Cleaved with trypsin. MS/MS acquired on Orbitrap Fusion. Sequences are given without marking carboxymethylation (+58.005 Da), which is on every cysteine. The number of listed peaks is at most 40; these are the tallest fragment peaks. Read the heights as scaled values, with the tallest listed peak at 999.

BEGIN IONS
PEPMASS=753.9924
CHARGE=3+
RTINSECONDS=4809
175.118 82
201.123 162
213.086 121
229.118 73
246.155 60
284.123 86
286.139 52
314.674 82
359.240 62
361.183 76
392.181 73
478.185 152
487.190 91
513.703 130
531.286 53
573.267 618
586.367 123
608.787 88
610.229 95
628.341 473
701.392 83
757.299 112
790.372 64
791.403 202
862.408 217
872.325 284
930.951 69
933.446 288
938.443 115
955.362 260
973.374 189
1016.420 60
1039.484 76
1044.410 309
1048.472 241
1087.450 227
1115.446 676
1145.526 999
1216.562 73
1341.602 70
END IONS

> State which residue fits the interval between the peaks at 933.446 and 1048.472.
Gap 115.026: aspartate (D), residue mass 115.027.

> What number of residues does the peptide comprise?
The peptide has 19 residues.

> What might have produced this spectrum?
RECYFDTAAPDACDNILAR
Est. probability: 99%
Alternative assignments: none

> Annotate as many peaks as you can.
{"y10": 1145.526, "b9": 1115.446, "y10++": 573.267, "b8": 1044.410, "y8": 933.446, "b6": 872.325, "b7-H2O": 955.362, "y9": 1048.472, "a9": 1087.450, "y7": 862.408, "b7": 973.374, "b7-H2O++": 478.185, "b8-H2O++": 513.703, "y5": 586.367, "internal PD": 213.086, "b5": 757.299, "b4": 610.229, "b7++": 487.190, "y11++": 608.787, "internal APD": 284.123, "y6": 701.392, "y1": 175.118, "y11": 1216.562, "y3": 359.240, "a8": 1016.420, "y2": 246.155}

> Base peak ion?
At m/z 1145.526 the ion is y10, which denotes the last 10 residues (PDACDNILAR), charge 1+.

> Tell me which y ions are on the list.
y1, y2, y3, y5, y6, y7, y8, y9, y10 and y11.